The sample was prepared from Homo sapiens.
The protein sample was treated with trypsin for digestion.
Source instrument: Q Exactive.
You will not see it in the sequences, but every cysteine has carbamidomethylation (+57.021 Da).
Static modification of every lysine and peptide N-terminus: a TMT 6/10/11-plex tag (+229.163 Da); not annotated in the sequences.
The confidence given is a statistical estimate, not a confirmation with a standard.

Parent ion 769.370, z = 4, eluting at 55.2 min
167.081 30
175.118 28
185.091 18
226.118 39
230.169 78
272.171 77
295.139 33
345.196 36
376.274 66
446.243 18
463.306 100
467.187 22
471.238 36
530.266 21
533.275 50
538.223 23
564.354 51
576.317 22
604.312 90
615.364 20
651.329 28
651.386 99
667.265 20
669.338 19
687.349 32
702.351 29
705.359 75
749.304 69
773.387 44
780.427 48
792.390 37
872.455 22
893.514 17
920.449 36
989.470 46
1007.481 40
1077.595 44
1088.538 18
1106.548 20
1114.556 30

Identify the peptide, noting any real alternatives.
DTSATSQSVNGS(ph)PQAEQPSLESTSK, 98%

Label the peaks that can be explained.
167.081 is internal-PS-H2O, 185.091 is internal-PS, 226.118 is internal-PQ, 230.169 is tag ion, 345.196 is b1, 376.274 is y1, 446.243 is b2, 463.306 is y2, 533.275 is b3, 564.354 is y3, 576.317 is a4, 604.312 is b4, 651.386 is y4, 687.349 is b5-H2O, 705.359 is b5, 780.427 is y5, 792.390 is b6, 893.514 is y6, 920.449 is b7, 989.470 is b8-H2O, 1007.481 is b8, 1077.595 is y8, 1088.538 is b9-H2O, 1106.548 is b9

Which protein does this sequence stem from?
Zinc finger C3HC-type protein 1 (ZC3HC1, Q86WB0), residues 51 to 75.

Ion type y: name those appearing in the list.
y1, y2, y3, y4, y5, y6 and y8.

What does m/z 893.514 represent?
The ion y6 gives the peak at m/z 893.514; it corresponds to the last 6 residues (LESTSK), charge 1+.

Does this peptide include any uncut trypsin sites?
None.